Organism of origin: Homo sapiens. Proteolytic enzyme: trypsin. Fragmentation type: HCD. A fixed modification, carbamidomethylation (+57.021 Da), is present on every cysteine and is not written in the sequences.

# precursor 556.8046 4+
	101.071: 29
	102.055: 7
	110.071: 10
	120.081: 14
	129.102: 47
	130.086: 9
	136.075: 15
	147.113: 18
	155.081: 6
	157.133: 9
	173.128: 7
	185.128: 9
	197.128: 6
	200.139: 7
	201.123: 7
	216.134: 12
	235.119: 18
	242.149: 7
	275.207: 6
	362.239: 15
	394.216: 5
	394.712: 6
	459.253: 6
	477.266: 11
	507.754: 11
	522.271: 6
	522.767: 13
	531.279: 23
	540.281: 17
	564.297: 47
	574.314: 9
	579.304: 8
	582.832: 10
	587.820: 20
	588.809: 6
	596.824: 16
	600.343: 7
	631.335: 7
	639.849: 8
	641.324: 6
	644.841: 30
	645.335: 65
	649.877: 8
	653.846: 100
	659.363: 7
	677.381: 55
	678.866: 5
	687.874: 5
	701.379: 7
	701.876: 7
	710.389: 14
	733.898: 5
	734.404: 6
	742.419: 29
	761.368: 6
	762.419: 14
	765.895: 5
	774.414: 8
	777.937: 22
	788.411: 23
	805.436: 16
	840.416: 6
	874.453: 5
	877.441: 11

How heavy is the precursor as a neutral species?
From (m/z − 1.00728) × 4 we get 2223.189 Da.

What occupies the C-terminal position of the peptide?
Lysine (K)

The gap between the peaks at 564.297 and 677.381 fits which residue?
They sit 113.084 apart, and that matches leucine or isoleucine (L/I) (residue mass 113.084).

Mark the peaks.
653.846: b11(2+); 645.335: b11-17(2+); 677.381: y6; 129.102: y1-18; 564.297: y5; 644.841: b11-18(2+); 101.071: a1; 788.411: y7-17; 531.279: b9-18(2+); 587.820: b10-18(2+); 147.113: y1; 540.281: b9(2+); 596.824: b10(2+); 805.436: y7; 362.239: y3; 710.389: b12(2+); 216.134: SK internal; 477.266: y4; 110.071: imm(H); 130.086: y1-17; 774.414: b13(2+); 701.876: b12-17(2+); 201.123: IS internal; 701.379: b12-18(2+); 173.128: IS-28 internal; 242.149: IQ internal; 102.055: imm(E); 275.207: y2; 459.253: y4-18; 394.712: y7-17(2+); 761.368: b6-17; 874.453: b7-17; 394.216: y7-18(2+)

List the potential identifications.
QNLERHISTLNIQLSDSKK
Confidence: near certain

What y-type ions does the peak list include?
y1, y2, y3, y4, y5, y6 and y7.

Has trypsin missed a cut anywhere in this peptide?
Count: 2. Location: after R5 and K18.